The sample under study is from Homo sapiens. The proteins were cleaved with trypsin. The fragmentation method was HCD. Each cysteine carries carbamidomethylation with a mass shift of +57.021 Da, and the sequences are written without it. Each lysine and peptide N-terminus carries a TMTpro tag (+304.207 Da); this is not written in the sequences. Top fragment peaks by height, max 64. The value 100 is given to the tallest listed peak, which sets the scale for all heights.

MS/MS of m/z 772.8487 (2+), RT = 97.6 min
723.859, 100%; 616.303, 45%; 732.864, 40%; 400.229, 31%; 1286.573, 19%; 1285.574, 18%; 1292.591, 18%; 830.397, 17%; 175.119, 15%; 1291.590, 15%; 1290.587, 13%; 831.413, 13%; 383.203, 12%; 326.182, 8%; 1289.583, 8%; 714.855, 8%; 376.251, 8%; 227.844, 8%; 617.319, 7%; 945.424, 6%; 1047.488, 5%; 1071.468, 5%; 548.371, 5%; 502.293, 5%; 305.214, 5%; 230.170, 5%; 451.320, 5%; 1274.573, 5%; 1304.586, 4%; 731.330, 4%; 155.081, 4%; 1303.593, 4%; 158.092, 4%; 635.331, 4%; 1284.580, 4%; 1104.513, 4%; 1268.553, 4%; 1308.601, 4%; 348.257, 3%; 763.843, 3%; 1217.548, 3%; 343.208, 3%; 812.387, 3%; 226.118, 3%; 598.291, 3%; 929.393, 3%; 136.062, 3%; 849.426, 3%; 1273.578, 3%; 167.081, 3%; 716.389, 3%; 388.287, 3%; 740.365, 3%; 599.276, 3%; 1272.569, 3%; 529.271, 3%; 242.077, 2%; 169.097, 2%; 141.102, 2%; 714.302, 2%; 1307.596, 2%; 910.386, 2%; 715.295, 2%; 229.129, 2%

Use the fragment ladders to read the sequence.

Converting the precursor at m/z 772.8487 (2+) to neutral mass gives 1543.683 Da.

y fragments, read from the C-terminus, starting with one water and one proton (19.018):
y1 175.119: +156.101 = R
y3 343.208: +168.089 = tentatively A + P, order unknown
y4 400.229: +57.021 = G
y5 529.271: +129.042 = E
y6 616.303: +87.032 = S
y7 731.330: +115.027 = D
y8 830.397: +99.067 = V
y9 945.424: +115.027 = D
Intact peptide (MH+) less the final y ion: 599.27 = a gap that this step does not resolve

b ladder, read from the N-terminal end, beginning with a proton (1.007):
b1 376.251: +375.244 = A with the terminal +304.21
b? 715.295: +339.044 = a gap that this step does not resolve
b? 929.393: +214.098 = tentatively D + V, order unknown

Given the precursor mass, the b ion at 376.251 and the y ion at 945.424 break bonds that are 224.02 apart: a gap that this step does not resolve

So far the sequence reads A{224.02}DVDSEG{168.089}R, with masses in place of the unread parts.

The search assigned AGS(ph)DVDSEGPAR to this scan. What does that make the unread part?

224.02 = GS(ph) (calculated 224.020)
168.089 = PA (calculated 168.090)
Calculated mass 1543.684 Da; observed 1543.683 Da.

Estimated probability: 99%
Fragment annotation: PA-28 internal = 141.10, GP internal = 155.08, y1-17 = 158.09, PA internal = 169.10, y1 = 175.12, GPA internal = 226.12, y2-17 = 229.13, intact tag = 305.21, y3-17 = 326.18, y3 = 343.21, a1 = 348.26, b1 = 376.25, y4-17 = 383.20, y4 = 400.23, b3-98 = 502.29, y5 = 529.27, y6-18 = 598.29, y6-17 = 599.28, y6 = 616.30, b4-98 = 617.32, y7-17 = 714.30, b4 = 715.30, b5-98 = 716.39, parent-98^2 = 723.86, y7 = 731.33, parent-18^2 = 763.84, y8-18 = 812.39, y8 = 830.40, b6-98 = 831.41, b6 = 929.39, y9 = 945.42, b8-98 = 1047.49, y11-98 = 1071.47, b9-98 = 1104.51